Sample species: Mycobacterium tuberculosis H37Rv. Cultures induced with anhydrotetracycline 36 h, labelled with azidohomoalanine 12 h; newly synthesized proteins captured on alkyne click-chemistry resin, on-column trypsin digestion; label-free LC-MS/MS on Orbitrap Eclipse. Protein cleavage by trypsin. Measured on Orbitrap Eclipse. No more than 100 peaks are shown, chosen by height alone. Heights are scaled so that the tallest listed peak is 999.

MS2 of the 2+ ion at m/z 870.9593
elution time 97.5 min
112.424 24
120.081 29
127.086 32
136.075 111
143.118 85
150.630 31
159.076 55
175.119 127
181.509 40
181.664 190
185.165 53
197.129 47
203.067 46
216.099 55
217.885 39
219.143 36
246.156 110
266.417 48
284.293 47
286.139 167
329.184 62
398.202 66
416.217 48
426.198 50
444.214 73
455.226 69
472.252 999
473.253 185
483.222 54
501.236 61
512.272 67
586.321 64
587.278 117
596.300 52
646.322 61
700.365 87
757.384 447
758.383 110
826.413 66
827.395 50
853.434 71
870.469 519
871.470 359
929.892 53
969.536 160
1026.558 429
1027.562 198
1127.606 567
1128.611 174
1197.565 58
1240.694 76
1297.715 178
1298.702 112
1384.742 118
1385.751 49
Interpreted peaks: y4 at 472.252 | y11 at 1127.606 | y7 at 757.384 | y10 at 1026.558 | y10+i at 1027.562 | y4+i at 473.253 | y13 at 1297.715 | y11+i at 1128.611 | b3 at 286.139 | y9 at 969.536 | y1 at 175.119 | y14 at 1384.742 | y5 at 587.278 | y7+i at 758.383 | y2 at 246.156 | y6 at 700.365 | a2 at 143.118 | y12 at 1240.694 | b5 at 444.214 | b10-H2O at 853.434 | y4-NH3 at 455.226 | internal ASGL at 329.184 | b6 at 501.236 | internal ASG at 216.099 | internal AS at 159.076 | b6-H2O at 483.222 | b7-H2O at 596.300 | b5-H2O at 426.198 | y14+i at 1385.751 | a5 at 416.217
Best candidate: GLDASGLTGVIGIDPEAR (prob. 0.99)
PTMs: none
Precursor error: -0.8 ppm
Intensity explained: 69%
Backbone bonds with an ion: 13 of 17
Precursor neutral mass: 1739.904 Da